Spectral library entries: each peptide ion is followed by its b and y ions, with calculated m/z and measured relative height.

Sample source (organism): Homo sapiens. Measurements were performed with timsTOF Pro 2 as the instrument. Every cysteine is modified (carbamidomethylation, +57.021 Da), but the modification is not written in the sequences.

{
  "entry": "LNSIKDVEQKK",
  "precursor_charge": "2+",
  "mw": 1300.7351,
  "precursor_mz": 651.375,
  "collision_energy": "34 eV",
  "mass_to_charge": [315.166, 403.266, 532.309, 556.345, 631.377, 671.372, 746.404, 770.441, 874.499, 899.483, 987.583, 1027.542, 1074.615, 1155.637, 1188.658],
  "ab": [98, 19, 71, 49, 100, 42, 53, 62, 65, 44, 50, 40, 41, 44, 22],
  "annotation": ["b3", "y3", "y4", "b5", "y5", "b6", "y6", "b7", "y7", "b8", "y8", "b9", "y9", "b10", "y10"]
}

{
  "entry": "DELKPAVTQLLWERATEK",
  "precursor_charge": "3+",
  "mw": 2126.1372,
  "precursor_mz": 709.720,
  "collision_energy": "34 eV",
  "mass_to_charge": [245.077, 358.161, 486.256, 491.764, 548.306, 604.341, 637.349, 733.384, 737.407, 753.414, 821.452, 840.459, 875.978, 885.499, 919.463, 942.041, 982.520, 991.023, 1032.547, 1145.631],
  "ab": [60, 56, 70, 61, 26, 59, 51, 72, 63, 34, 100, 99, 47, 59, 53, 60, 35, 35, 23, 42],
  "annotation": ["b2", "b3", "b4", "b9++", "b10++", "y5", "y10++", "y6", "y12++", "b7", "y14++", "b14++", "b15++", "y15++", "y7", "y16++", "b9", "b17++", "y8", "y9"]
}

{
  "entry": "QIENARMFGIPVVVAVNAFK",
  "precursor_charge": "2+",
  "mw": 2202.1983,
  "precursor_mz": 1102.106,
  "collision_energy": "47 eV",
  "mass_to_charge": [294.181, 365.218, 479.261, 578.330, 649.367, 748.435, 1043.625, 1160.588, 1356.709],
  "ab": [88, 93, 100, 38, 36, 40, 94, 82, 70],
  "annotation": ["y2", "y3", "y4", "y5", "y6", "y7", "y10", "b10", "b12"]
}

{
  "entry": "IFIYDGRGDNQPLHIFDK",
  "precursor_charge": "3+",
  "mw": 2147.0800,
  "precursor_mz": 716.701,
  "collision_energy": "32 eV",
  "mass_to_charge": [261.160, 374.244, 409.208, 435.248, 499.277, 522.292, 537.307, 556.298, 640.307, 652.334, 659.351, 748.884, 772.435, 806.397, 813.905, 869.488, 870.447, 887.929, 922.478, 944.471, 997.547, 1001.495, 1018.005, 1037.505, 1111.589, 1376.659],
  "ab": [67, 36, 35, 47, 47, 27, 22, 42, 82, 27, 45, 48, 19, 44, 33, 38, 29, 87, 18, 100, 39, 52, 73, 38, 17, 29],
  "annotation": ["b2", "b3", "y3", "y7++", "y8++", "y4", "b4", "y9++", "b11++", "b5", "y5", "y13++", "y6", "y14++", "b14++", "y7", "b15++", "y15++", "b8", "y16++", "y8", "b17++", "y17++", "b9", "y9", "b12"]
}

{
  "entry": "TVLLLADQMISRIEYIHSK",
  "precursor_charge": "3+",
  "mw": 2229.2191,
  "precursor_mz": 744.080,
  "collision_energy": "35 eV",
  "mass_to_charge": [314.207, 371.204, 427.292, 484.288, 540.376, 611.413, 623.351, 647.351, 671.382, 727.924, 752.901, 776.394, 810.414, 845.933, 889.478, 902.475, 959.017, 985.539, 999.048, 1015.559, 1042.564, 1065.093, 1185.655, 1245.695, 1341.756, 1376.735],
  "ab": [100, 33, 35, 26, 32, 29, 34, 31, 41, 34, 44, 20, 30, 94, 27, 62, 44, 10, 27, 85, 13, 18, 32, 29, 18, 23],
  "annotation": ["b3", "y3", "b4", "y4", "b5", "b6", "y10++", "y5", "b12++", "b13++", "y12++", "y6", "y13++", "y14++", "y7", "y15++", "y16++", "b9", "b17++", "y17++", "b18++", "y18++", "b11", "y10", "b12", "y11"]
}

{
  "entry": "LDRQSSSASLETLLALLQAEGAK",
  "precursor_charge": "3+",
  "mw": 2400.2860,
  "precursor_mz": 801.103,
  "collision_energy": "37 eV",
  "mass_to_charge": [275.171, 344.175, 385.219, 404.214, 423.209, 466.725, 475.251, 507.303, 523.267, 563.845, 587.789, 600.310, 603.310, 638.312, 687.342, 694.854, 716.394, 735.432, 751.396, 774.374, 778.948, 786.915, 829.478, 843.457, 845.411, 899.999, 900.515, 901.499, 932.443, 999.547, 1013.599, 1045.527, 1126.683, 1144.608, 1174.570, 1227.731, 1275.618, 1356.773, 1388.702],
  "ab": [19, 5, 7, 17, 34, 27, 33, 15, 29, 21, 39, 19, 45, 83, 15, 20, 50, 2, 28, 16, 7, 35, 34, 31, 17, 18, 100, 18, 39, 15, 40, 18, 24, 18, 8, 5, 11, 7, 10],
  "annotation": ["y3", "b6++", "b3", "y4", "b8++", "b9++", "y5", "y10++", "b10++", "y11++", "b11++", "b5", "y6", "b12++", "b6", "b13++", "y7", "y14++", "b14++", "b7", "y15++", "b15++", "y8", "b16++", "b8", "b17++", "y9", "y18++", "b9", "b19++", "y10", "b10", "y11", "y22++", "b11", "y12", "b12", "y13", "b13"]
}

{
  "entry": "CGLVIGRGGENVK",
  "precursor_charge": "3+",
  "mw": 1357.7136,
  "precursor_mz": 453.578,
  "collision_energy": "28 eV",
  "mass_to_charge": [331.143, 380.209, 408.720, 465.262, 514.796, 571.338, 599.849, 603.310, 756.419, 816.432, 929.516, 1028.585, 1113.547],
  "ab": [46, 56, 38, 36, 100, 51, 34, 26, 34, 23, 24, 23, 20],
  "annotation": ["b3", "y7++", "y8++", "y9++", "y10++", "y11++", "y12++", "y6", "b7", "y8", "y9", "y10", "b11"]
}

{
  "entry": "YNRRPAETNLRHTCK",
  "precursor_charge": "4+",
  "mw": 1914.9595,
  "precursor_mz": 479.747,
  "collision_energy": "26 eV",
  "mass_to_charge": [295.662, 307.143, 545.250, 551.773, 590.316, 686.366, 814.435],
  "ab": [100, 41, 64, 64, 65, 63, 32],
  "annotation": ["b4++", "y2", "y4", "b9++", "b4", "b11++", "y6"]
}

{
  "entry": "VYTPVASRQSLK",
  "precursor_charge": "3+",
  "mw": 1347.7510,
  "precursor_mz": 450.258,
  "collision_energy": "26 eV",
  "mass_to_charge": [395.233, 493.293, 543.817, 560.308, 625.349, 631.389, 718.421, 789.458, 888.526, 985.579],
  "ab": [45, 100, 78, 47, 37, 32, 46, 29, 34, 11],
  "annotation": ["y7++", "y9++", "y10++", "b5", "y11++", "y5", "y6", "y7", "y8", "y9"]
}